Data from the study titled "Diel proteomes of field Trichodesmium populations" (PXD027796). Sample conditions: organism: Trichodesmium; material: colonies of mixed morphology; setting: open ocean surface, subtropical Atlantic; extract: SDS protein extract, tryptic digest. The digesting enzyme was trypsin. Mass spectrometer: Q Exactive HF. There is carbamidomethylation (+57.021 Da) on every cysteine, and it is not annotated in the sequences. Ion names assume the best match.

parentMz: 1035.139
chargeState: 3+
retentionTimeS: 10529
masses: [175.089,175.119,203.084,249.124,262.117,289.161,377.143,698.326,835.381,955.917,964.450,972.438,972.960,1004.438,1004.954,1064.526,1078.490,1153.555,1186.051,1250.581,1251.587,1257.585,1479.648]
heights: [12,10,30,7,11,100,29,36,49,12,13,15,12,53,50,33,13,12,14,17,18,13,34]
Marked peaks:
175.089 → a2+
175.119 → y1+
203.084 → b2+
249.124 → int. TF
262.117 → int. FN
289.161 → y2+
377.143 → int. FND
698.326 → y5+
835.381 → y6+
955.917 → y16++
1004.438 → y17++
1064.526 → y8+
1078.490 → b10-H2O+
1250.581 → y10+
1251.587 → y10+ isotope
1479.648 → y12+
ID: AMFNDGVLTFPAM[+15.9949]NVNDADTKHFFDNR
Match confidence: probable, 90%
Lower-ranked matches: n/a
Elemental formula: C136H199N37O43S2
Calculated mass: 3102.3964 Da
Intensity explained: 78%
Bond coverage: 10 of 26
Neutral mass: 3102.395 Da